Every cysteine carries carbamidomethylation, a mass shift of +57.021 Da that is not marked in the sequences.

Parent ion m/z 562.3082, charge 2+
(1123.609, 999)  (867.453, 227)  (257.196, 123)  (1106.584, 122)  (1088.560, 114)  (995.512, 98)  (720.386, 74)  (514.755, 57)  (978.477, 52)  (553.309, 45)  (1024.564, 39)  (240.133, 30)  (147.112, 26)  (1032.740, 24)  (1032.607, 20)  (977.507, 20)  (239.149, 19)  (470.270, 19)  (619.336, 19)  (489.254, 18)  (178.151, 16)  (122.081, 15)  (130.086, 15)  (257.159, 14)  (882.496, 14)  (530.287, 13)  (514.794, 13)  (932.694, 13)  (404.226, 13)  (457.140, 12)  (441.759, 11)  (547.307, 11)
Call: KQFTTSGNLK, 99%
Mods: none
Formula: C49H82N14O16
Calculated mass: 1122.6033 Da
Precursor error: -1.3 ppm
Backbone bonds with an ion: 5 of 9
Measured neutral mass: 1122.602 Da
Residues the ladder does not order: T5-L9
Peak labels: 147.112 y1; 619.336 y6; 720.386 y7; 867.453 y8; 995.512 y9; 257.159 b2; 404.226 b3; 977.507 b9; 489.254 b9 2+; 130.086 y1-NH3; 978.477 y9-NH3; 239.149 b2-H2O; 240.133 b2-NH3; 1123.609 parent

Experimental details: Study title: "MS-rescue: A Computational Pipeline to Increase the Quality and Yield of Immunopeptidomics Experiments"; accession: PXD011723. Species: Homo sapiens. Protease: none. Instrument used: Orbitrap Fusion Lumos.